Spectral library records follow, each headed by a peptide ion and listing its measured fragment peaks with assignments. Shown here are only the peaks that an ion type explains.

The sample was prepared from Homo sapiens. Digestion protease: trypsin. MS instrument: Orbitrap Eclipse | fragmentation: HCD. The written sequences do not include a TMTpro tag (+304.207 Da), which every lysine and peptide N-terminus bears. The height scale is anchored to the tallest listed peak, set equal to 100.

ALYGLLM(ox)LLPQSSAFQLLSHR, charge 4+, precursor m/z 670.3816
pico 120.0804 intens. 15 [imm. F]; pico 136.0752 intens. 21 [imm. Y];
pico 158.0921 intens. 5 [y1-17]; pico 175.1183 intens. 19 [y1];
pico 198.1231 intens. 10 [int. PQ-28]; pico 226.1181 intens. 24 [int. PQ];
pico 233.1316 intens. 10 [int. LM(ox)-28]; pico 261.1261 intens. 24 [int. LM(ox)];
pico 276.1331 intens. 4 [int. FQ]; pico 305.2141 intens. 7 [whole tag];
pico 312.1766 intens. 6 [y2]; pico 313.1499 intens. 10 [int. PQS];
pico 348.2557 intens. 5 [a1]; pico 374.2101 intens. 15 [int. LLM(ox)];
pico 376.2509 intens. 33 [b1]; pico 399.2091 intens. 19 [y3];
pico 461.3392 intens. 4 [a2]; pico 489.3351 intens. 34 [b2];
pico 512.2925 intens. 12 [y4]; pico 625.3764 intens. 12 [y5];
pico 652.3986 intens. 19 [b3]; pico 709.4199 intens. 100 [b4];
pico 753.4341 intens. 14 [y6]; pico 794.5071 intens. 14 [a5];
pico 822.5034 intens. 69 [b5]; pico 900.5035 intens. 15 [y7];
pico 935.5874 intens. 11 [b6]; pico 971.5408 intens. 16 [y8];
pico 1058.5728 intens. 11 [y9]; pico 1145.6016 intens. 36 [y10];
pico 1256.6438 intens. 6 [y11-17]; pico 1273.6681 intens. 8 [y11];
pico 1274.6685 intens. 10 [y11 isotope]; pico 1370.7140 intens. 26 [y12]
Chance of being right: 0.99

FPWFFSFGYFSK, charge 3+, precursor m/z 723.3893
pico 120.0803 intens. 100 [imm. F]; pico 136.0751 intens. 26 [imm. Y];
pico 159.0911 intens. 3 [imm. W]; pico 205.0965 intens. 2 [int. FG];
pico 207.1122 intens. 11 [int. FS-28]; pico 217.0965 intens. 3 [int. FS-18];
pico 235.1070 intens. 8 [int. FS]; pico 256.1436 intens. 2 [int. PW-28];
pico 267.1486 intens. 4 [int. FF-28]; pico 284.1386 intens. 8 [int. PW];
pico 292.1285 intens. 5 [int. SFG]; pico 295.1428 intens. 2 [int. FF];
pico 305.2139 intens. 10 [whole tag]; pico 368.1597 intens. 2 [int. FGY];
pico 424.2874 intens. 13 [a1]; pico 431.2070 intens. 3 [int. PWF];
pico 451.3195 intens. 23 [y1]; pico 452.2823 intens. 75 [b1];
pico 538.3516 intens. 44 [y2]; pico 549.3354 intens. 6 [b2];
pico 667.4103 intens. 2 [y3-18]; pico 685.4202 intens. 24 [y3];
pico 707.4197 intens. 17 [a3]; pico 735.4146 intens. 62 [b3];
pico 848.4832 intens. 5 [y4]; pico 854.4878 intens. 10 [a4];
pico 882.4828 intens. 35 [b4]; pico 905.5049 intens. 9 [y5];
pico 1001.5559 intens. 2 [a5]; pico 1029.5514 intens. 6 [b5];
pico 1052.5754 intens. 2 [y6]; pico 1098.5719 intens. 10 [b6-18];
pico 1116.5822 intens. 3 [b6]
Chance of being right: 0.99

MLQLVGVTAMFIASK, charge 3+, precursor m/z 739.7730
pico 120.0804 intens. 18 [imm. F]; pico 157.0967 intens. 3 [int. VG];
pico 173.0915 intens. 4 [int. TA]; pico 183.1123 intens. 4 [int. VT-18];
pico 201.1229 intens. 2 [int. VT]; pico 240.1337 intens. 15 [int. GVT-18];
pico 251.1207 intens. 5 [int. MF-28]; pico 258.1441 intens. 4 [int. GVT];
pico 279.1157 intens. 4 [int. MF]; pico 304.1317 intens. 3 [int. TAM];
pico 305.2138 intens. 9 [whole tag]; pico 408.2600 intens. 3 [a1];
pico 436.2545 intens. 14 [b1]; pico 451.3197 intens. 30 [y1];
pico 538.3518 intens. 50 [y2]; pico 549.3389 intens. 19 [b2];
pico 609.3887 intens. 48 [y3]; pico 649.4031 intens. 5 [a3];
pico 677.3972 intens. 99 [b3]; pico 722.4733 intens. 20 [y4];
pico 762.4866 intens. 5 [a4]; pico 773.4522 intens. 3 [b4-17];
pico 790.4814 intens. 100 [b4]; pico 861.5537 intens. 3 [a5];
pico 869.5408 intens. 10 [y5]; pico 889.5496 intens. 38 [b5];
pico 946.5707 intens. 54 [b6]; pico 1000.5808 intens. 5 [y6];
pico 1045.6393 intens. 12 [b7]; pico 1071.6200 intens. 2 [y7];
pico 1128.6746 intens. 3 [b8-18]; pico 1146.6840 intens. 3 [b8];
pico 1199.7117 intens. 2 [b9-18]
Chance of being right: 0.99

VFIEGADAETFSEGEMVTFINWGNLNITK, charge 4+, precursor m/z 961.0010
pico 120.0805 intens. 53 [imm. F]; pico 159.0761 intens. 10 [int. EG-28];
pico 159.0913 intens. 11 [imm. W]; pico 187.0709 intens. 9 [int. EG];
pico 217.0817 intens. 9 [int. SE]; pico 221.1280 intens. 14 [int. TF-28];
pico 228.1339 intens. 12 [int. IN]; pico 244.0922 intens. 10 [int. GAD];
pico 249.1230 intens. 18 [int. TF]; pico 301.1290 intens. 9 [int. NW];
pico 305.2141 intens. 26 [whole tag]; pico 373.1353 intens. 12 [int. EGAD];
pico 376.2874 intens. 10 [a1]; pico 404.2824 intens. 47 [b1];
pico 451.3199 intens. 100 [y1]; pico 461.2722 intens. 20 [int. VTFI];
pico 551.3516 intens. 71 [b2]; pico 552.3674 intens. 82 [y2];
pico 636.4404 intens. 13 [a3]; pico 664.4354 intens. 81 [b3];
pico 665.4509 intens. 34 [y3]; pico 779.4943 intens. 43 [y4];
pico 793.4774 intens. 62 [b4]; pico 850.4991 intens. 39 [b5];
pico 892.5729 intens. 9 [y5]; pico 921.5349 intens. 26 [b6];
pico 1036.5623 intens. 48 [b7]; pico 1063.6405 intens. 17 [y7];
pico 1107.5992 intens. 31 [b8]; pico 1236.6403 intens. 34 [b9];
pico 1319.6803 intens. 12 [b10-18]; pico 1337.6997 intens. 9 [b10]
Chance of being right: 0.99